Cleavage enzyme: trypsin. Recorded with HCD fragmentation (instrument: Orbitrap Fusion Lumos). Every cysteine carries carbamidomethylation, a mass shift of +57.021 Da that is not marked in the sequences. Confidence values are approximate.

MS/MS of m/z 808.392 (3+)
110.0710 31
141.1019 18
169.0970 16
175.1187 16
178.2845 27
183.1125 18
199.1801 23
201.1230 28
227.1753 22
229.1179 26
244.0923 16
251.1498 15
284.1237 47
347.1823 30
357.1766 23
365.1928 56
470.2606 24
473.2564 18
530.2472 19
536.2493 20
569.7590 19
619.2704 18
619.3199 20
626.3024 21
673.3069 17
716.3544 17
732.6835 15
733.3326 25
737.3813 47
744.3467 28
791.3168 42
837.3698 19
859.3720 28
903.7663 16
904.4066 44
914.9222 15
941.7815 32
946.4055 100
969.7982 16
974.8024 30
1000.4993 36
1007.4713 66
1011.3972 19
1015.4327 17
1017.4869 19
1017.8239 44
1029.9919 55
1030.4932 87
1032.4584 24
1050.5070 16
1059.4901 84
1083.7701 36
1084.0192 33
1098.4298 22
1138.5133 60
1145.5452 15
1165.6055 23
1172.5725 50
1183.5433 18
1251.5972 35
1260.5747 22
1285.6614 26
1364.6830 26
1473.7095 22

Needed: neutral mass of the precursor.
2422.154 Da, the result of (m/z minus 1.00728) times 3.

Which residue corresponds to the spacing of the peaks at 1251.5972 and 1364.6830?
Here the gap is 113.0858, a match for leucine or isoleucine (L/I) with its residue mass of 113.0841.

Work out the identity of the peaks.
y4 536.2493; y5 +H 673.3069; y6 +A 744.3467; y7 +D 859.3720; y8 +S 946.4055; y9 +L 1059.4901; y9²⁺ 530.2472; y10 +L 1172.5725; y11 +L 1285.6614; y13 +GM 1473.7095; y18²⁺ 1029.9919; y19³⁺ +H 732.6835; b3 +NLH 365.1928; b7 837.3698; b9 +LG 1007.4713; b10 +M 1138.5133; b10²⁺ 569.7590; b11 +L 1251.5972; b11²⁺ 626.3024; b12 +L 1364.6830; b3-H2O 347.1823; int LS-H2O 183.1125; int LL-CO 199.1801; int LS 201.1230; int LL 227.1753; int LH 251.1498; H immonium 110.0710; y18²⁺+i 1030.4932

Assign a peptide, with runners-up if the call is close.
NLHPTNCLGMLLLSDAHQCTK - 99%